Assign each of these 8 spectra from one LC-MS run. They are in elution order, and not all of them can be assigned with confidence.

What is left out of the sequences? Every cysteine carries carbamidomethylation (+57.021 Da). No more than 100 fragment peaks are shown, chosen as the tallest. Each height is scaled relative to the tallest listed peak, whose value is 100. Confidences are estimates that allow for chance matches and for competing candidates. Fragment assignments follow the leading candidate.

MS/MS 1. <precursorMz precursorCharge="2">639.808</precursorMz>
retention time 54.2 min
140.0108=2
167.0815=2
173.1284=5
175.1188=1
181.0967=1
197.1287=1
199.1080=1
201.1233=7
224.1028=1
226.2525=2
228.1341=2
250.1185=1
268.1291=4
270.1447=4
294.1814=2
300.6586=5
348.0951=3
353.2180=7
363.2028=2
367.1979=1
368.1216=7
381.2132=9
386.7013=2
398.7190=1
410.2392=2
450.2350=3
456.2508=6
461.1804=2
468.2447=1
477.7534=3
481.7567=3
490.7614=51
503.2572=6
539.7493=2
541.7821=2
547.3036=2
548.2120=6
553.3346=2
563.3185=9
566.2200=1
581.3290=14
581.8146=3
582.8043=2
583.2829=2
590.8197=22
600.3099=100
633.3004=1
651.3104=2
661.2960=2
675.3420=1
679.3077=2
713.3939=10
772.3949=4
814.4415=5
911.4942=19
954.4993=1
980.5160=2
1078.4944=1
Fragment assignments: y1 at 175.1188, y5 at 503.2572, y6 at 600.3099, y6++ at 300.6586, y7 at 713.3939, y8 at 814.4415, y9 at 911.4942, y9++ at 456.2508, y10 at 1078.4944, y10++ at 539.7493, b2 at 201.1233, b3 at 368.1216, b5 at 566.2200, b6 at 679.3077, y6-NH3 at 583.2829, y8-H2O++ at 398.7190, y10-H3PO4 at 980.5160, y10-H3PO4++ at 490.7614, y11-H3PO4++ at 547.3036, b3-H3PO4 at 270.1447, b4-H3PO4 at 367.1979, b5-H3PO4 at 468.2447, b5-H2O at 548.2120, b6-H3PO4 at 581.3290, b6-H2O at 661.2960, a2 at 173.1284, a6 at 651.3104, p-H3PO4++ at 590.8197, int. PT-H2O at 181.0967, int. PT at 199.1080
Leading candidate: SLS[+79.9663]PTLPPSGSR
Certainty: 99%
Not ruled out: n/a
Cleavages seen: 7 of 11
Order taken from the database: S1-L2, P8-S11

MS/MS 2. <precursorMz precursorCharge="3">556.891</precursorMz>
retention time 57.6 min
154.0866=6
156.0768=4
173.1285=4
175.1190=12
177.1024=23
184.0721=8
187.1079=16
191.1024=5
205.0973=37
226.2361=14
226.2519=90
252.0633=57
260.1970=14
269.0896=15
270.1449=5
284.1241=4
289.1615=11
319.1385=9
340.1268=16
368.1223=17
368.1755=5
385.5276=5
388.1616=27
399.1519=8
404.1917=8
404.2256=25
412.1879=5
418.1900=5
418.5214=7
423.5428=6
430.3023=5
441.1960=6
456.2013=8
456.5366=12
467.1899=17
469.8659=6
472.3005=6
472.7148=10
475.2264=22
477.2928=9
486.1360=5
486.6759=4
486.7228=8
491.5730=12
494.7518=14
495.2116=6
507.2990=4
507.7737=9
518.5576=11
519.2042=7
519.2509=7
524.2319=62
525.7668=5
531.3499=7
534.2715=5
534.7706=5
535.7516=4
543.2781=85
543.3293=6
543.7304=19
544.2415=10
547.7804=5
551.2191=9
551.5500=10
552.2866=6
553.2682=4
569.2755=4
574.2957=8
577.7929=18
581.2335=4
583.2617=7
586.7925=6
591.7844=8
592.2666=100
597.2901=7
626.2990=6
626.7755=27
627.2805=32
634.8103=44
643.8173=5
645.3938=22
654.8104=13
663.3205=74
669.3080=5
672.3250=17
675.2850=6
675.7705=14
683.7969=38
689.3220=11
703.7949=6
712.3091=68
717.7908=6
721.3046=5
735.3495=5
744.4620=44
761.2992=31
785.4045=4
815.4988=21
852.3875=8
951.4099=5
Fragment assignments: y1 at 175.1190, y4 at 404.2256, y5 at 519.2509, y8++ at 495.2116, y9++ at 543.7304, y10++ at 592.2666, y11++ at 675.7705, y13++ at 761.2992, b2 at 205.0973, b3 at 319.1385, b4 at 486.1360, y7-H3PO4 at 735.3495, y7-H3PO4++ at 368.1755, y9-H3PO4++ at 494.7518, y10-H3PO4++ at 543.2781, y10-H2O++ at 583.2617, y11-H3PO4++ at 626.7755, y12-H3PO4++ at 683.7969, y13-H3PO4++ at 712.3091, b4-H3PO4 at 388.1616, a2 at 177.1024, p-H3PO4+++ at 524.2319, p-NH3+++ at 551.2191, p-NH3+++ isotope at 551.5500, y11-H3PO4++ isotope at 627.2805
Leading candidate: FGNS[+79.9663]PPRFS[+79.9663]DASAR
Certainty: 99%
Not ruled out: n/a
Cleavages seen: 9 of 13
Order taken from the database: R7-S9, A11-A13

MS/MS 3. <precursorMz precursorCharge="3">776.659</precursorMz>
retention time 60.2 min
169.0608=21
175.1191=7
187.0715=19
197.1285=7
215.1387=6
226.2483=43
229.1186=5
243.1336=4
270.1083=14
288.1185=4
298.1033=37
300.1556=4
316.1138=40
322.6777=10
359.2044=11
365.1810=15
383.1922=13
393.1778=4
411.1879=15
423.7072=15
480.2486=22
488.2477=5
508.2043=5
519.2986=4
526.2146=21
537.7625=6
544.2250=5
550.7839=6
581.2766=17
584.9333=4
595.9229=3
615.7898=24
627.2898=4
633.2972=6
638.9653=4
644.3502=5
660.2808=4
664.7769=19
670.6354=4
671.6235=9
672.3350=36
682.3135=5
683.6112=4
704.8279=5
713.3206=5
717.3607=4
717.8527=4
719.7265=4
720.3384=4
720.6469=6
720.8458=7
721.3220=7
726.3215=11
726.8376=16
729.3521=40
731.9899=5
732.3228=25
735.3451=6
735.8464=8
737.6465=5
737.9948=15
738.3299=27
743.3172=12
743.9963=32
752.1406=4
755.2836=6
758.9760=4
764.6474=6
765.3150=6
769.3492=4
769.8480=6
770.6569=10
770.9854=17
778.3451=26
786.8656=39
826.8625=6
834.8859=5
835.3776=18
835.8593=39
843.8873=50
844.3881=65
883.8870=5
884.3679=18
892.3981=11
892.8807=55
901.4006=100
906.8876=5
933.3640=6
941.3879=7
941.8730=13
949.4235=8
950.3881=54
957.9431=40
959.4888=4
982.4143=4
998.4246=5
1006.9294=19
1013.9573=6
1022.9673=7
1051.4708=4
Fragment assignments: y1 at 175.1191, y3 at 359.2044, y4 at 488.2477, y5 at 644.3502, y5++ at 322.6777, y7++ at 423.7072, y8 at 959.4888, y8++ at 480.2486, y9++ at 537.7625, y10++ at 581.2766, y11++ at 664.7769, y12++ at 721.3220, y13++ at 778.3451, y14++ at 835.8593, y15++ at 892.8807, y16++ at 950.3881, y17++ at 1006.9294, y17+++ at 671.6235, b2 at 187.0715, b3 at 316.1138, b5 at 544.2250, y11-H3PO4++ at 615.7898, y12-H3PO4++ at 672.3350, y13-H3PO4++ at 729.3521, y14-H3PO4++ at 786.8656, y15-H3PO4++ at 843.8873, y15-NH3++ at 884.3679, y16-H3PO4++ at 901.4006, y16-H2O++ at 941.3879, y16-NH3++ at 941.8730, y17-H3PO4++ at 957.9431, y17-NH3++ at 998.4246, b2-H2O at 169.0608, b3-H2O at 298.1033, b4-H2O at 411.1879, b5-H2O at 526.2146, b7-H2O at 755.2836, b9-H2O at 982.4143, a3 at 288.1185, p-H3PO4+++ at 743.9963, p-H2O+++ at 770.6569, p-NH3+++ at 770.9854, int. EL-CO at 215.1387, int. LD at 229.1186, int. EL at 243.1336, int. GEL at 300.1556, y15-H3PO4++ isotope at 844.3881
Leading candidate: EGELDNDNLS[+79.9663]SDLSDREPSR
Certainty: 95%
Not ruled out: n/a
Cleavages seen: 16 of 19
Order taken from the database: E1-G2, S14-D15, P18-S19

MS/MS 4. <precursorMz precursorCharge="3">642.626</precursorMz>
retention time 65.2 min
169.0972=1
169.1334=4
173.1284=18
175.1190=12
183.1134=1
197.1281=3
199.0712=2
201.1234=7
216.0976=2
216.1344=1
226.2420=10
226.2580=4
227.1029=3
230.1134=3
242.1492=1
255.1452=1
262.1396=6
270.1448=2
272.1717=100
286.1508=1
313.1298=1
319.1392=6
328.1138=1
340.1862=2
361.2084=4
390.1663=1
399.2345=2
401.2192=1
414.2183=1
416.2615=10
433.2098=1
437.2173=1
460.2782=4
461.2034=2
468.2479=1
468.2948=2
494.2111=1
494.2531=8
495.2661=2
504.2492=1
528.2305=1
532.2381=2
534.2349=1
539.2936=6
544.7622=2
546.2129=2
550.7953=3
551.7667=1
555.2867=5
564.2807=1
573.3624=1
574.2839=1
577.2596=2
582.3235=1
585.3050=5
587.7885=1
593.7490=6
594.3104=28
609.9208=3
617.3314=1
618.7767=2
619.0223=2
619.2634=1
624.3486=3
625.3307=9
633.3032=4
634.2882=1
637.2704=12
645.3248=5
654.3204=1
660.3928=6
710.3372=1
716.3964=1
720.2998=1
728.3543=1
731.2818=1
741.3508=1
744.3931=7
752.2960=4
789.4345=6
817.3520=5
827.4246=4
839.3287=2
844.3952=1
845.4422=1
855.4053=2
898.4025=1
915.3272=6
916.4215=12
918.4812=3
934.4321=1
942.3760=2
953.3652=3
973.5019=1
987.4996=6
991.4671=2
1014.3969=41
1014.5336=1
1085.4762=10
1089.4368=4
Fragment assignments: y1 at 175.1190, y2 at 272.1717, y5 at 637.2704, y5++ at 319.1392, y6 at 752.2960, y7 at 839.3287, y8 at 953.3652, b2 at 169.0972, b4 at 461.2034, b5 at 532.2381, b6 at 645.3248, b7 at 744.3931, b8 at 845.4422, b9 at 973.5019, y2-NH3 at 255.1452, y5-H3PO4 at 539.2936, y5-H2O at 619.2634, y6-H3PO4 at 654.3204, y7-H3PO4 at 741.3508, b8-H2O at 827.4246, a3 at 270.1448, a4 at 433.2098, a5 at 504.2492, a6 at 617.3314, a7 at 716.3964, int. PEY at 390.1663, int. PEYAL at 574.2839
Leading candidate: APEYALVTQNSDPTS[+79.9663]PR
Certainty: 95%
Not ruled out: n/a
Cleavages seen: 12 of 16
Order taken from the database: A1-P2, E3-Y4, P13-S15

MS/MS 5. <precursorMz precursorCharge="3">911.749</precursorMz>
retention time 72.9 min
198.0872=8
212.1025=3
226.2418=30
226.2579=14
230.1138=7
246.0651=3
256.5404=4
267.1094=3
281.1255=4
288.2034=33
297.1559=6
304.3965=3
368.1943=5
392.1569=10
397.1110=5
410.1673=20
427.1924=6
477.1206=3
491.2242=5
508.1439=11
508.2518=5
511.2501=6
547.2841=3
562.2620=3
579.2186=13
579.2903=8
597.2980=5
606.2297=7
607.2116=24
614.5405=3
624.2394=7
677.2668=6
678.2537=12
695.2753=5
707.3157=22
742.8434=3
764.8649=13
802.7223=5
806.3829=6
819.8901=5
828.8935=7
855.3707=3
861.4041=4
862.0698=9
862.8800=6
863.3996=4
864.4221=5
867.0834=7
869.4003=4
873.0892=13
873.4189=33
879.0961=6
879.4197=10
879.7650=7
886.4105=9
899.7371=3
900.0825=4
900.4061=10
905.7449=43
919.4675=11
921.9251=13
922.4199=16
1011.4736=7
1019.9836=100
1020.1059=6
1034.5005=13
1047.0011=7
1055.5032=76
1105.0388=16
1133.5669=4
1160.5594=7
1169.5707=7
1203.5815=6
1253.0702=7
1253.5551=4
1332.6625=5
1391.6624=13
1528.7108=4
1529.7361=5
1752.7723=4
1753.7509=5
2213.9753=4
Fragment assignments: y2 at 288.2034, y5 at 547.2841, y6 at 707.3157, y7 at 806.3829, y8 at 919.4675, y9 at 1034.5005, y10 at 1133.5669, y13 at 1391.6624, y14 at 1528.7108, y14++ at 764.8649, y15++ at 828.8935, y16++ at 886.4105, y17++ at 921.9251, y19++ at 1019.9836, y20++ at 1055.5032, y21++ at 1105.0388, b2 at 230.1138, b3 at 397.1110, b5 at 624.2394, b6 at 695.2753, y15-H2O++ at 819.8901, y19-NH3++ at 1011.4736, y22-NH3++ at 1160.5594, y23-H3PO4++ at 1203.5815, b2-H2O at 212.1025, b4-H3PO4 at 427.1924, b4-NH3 at 508.1439, b5-H2O at 606.2297, b5-NH3 at 607.2116, b6-H3PO4 at 597.2980, b6-H2O at 677.2668, b6-NH3 at 678.2537, p-H3PO4+++ at 879.0961, p-H2O+++ at 905.7449, int. PVADQ at 511.2501, y17++ isotope at 922.4199
Leading candidate: QTS[+79.9663]QVAPVADQHGSNVDLVCGSDIR
Certainty: 98%
Not ruled out: n/a
Cleavages seen: 17 of 24
Order taken from the database: Q1-T2, P7-V8, G13-N15, G21-D23, I24-R25

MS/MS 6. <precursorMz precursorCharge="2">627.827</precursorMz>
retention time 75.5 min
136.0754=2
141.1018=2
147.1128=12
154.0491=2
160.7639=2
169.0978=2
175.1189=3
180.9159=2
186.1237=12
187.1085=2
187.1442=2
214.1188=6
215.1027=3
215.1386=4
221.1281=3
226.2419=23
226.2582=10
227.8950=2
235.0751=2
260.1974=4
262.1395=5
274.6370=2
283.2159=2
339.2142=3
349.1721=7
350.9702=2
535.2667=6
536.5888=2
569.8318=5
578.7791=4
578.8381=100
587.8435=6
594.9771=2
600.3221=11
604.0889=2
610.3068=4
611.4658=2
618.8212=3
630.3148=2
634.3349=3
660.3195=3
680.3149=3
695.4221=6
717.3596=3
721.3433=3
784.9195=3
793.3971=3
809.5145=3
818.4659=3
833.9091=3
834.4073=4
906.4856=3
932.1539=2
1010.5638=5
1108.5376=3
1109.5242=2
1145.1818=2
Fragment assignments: y1 at 147.1128, y2 at 262.1395, y3 at 349.1721, y8 at 818.4659, b6 at 680.3149, b7 at 793.3971, b8 at 906.4856, b10 at 1108.5376, b3-H3PO4 at 339.2142, b7-H3PO4 at 695.4221, b10-H3PO4 at 1010.5638, p-H3PO4++ at 578.8381, p-H2O++ at 618.8212, int. VS-H2O at 169.0978, int. VS at 187.1085
Leading candidate: RLS[+79.9663]VSGLLSDK
Certainty: 95%
Not ruled out: RLSVS[+79.9663]GLLSDK (5%)
Cleavages seen: 6 of 10
Order taken from the database: R1-S3, V4-G6

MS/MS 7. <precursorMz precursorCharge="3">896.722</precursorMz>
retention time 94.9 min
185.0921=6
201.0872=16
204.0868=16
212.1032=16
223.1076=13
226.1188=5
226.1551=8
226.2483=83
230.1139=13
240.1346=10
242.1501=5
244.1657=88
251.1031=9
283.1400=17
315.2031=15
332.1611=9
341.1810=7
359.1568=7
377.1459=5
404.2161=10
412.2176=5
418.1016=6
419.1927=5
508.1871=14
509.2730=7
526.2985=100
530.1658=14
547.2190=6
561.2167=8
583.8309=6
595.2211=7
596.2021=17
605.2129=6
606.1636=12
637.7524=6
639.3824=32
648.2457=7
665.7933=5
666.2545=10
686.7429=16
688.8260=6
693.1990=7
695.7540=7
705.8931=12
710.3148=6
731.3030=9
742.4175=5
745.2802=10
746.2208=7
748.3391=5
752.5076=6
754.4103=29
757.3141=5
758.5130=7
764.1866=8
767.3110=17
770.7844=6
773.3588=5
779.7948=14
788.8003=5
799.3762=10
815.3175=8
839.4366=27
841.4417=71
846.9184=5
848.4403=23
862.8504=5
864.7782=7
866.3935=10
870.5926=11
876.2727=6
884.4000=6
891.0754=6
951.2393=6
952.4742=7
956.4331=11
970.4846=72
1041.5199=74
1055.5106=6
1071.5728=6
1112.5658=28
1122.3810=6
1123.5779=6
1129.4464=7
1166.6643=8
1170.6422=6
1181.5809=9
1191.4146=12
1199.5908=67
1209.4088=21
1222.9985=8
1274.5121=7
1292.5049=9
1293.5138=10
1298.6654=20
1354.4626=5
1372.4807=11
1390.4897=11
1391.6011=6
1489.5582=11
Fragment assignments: y2 at 244.1657, y3 at 315.2031, y5 at 526.2985, y6 at 639.3824, y7 at 754.4103, y8 at 841.4417, y9 at 970.4846, y10 at 1041.5199, y11 at 1112.5658, y12 at 1199.5908, y13 at 1298.6654, b2 at 251.1031, b3 at 418.1016, b5 at 606.1636, b6 at 693.1990, b13 at 1390.4897, b14 at 1489.5582, y2-H2O at 226.1551, y4-NH3 at 412.2176, y5-NH3 at 509.2730, y9-H2O at 952.4742, y12-H2O at 1181.5809, b4-H3PO4 at 377.1459, b5-H3PO4 at 508.1871, b6-H3PO4 at 595.2211, b7-H3PO4 at 666.2545, b7-H2O at 746.2208, b8-H3PO4 at 767.3110, b11-H2O at 1122.3810, b12-H3PO4 at 1129.4464, b12-H2O at 1209.4088, b13-H3PO4 at 1292.5049, b13-H2O at 1372.4807, a2 at 223.1076, int. AE at 201.0872, int. PN at 212.1032, int. SAA at 230.1139, int. PNA at 283.1400, int. SAAE at 359.1568, b13-H3PO4 isotope at 1293.5138
Leading candidate: SYS[+79.9663]GMSATSSTSYVSAAESDLPNAPK
Certainty: 90%
Not ruled out: S[+79.9663]YSGMSATSSTSYVSAAESDLPNAPK (5%)
Cleavages seen: 15 of 25
Order taken from the database: S1-Y2, G4-M5, A7-Y13, P22-N23, P25-K26

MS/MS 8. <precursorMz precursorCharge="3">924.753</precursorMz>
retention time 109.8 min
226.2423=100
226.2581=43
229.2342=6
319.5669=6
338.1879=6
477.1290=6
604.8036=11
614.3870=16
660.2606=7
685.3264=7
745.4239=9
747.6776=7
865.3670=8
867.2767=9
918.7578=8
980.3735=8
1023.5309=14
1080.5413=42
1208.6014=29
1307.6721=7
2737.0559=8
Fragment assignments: y6 at 614.3870, y7 at 745.4239, y9 at 1023.5309, y10 at 1080.5413, y11 at 1208.6014, y11++ at 604.8036, y12 at 1307.6721, b8 at 867.2767, b9 at 980.3735, p-H2O+++ at 918.7578
Leading candidate: AGDST[+79.9663]PEELANATQVQGDYMPIASVK
Certainty: 60%
Not ruled out: AGDS[+79.9663]TPEELANATQVQGDYMPIASVK (30%)

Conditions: The sample derives from Arabidopsis thaliana. The study tracks how the Arabidopsis phosphoproteome responds to abscisic acid over time in shoots and roots. Two-week-old wild-type Col-0 seedlings were treated with 50 µM ABA for 0, 15, 30 and 90 min, with three independent biological replicates per condition. Digested with trypsin. The instrument in this experiment was Q Exactive; ions were fragmented by HCD.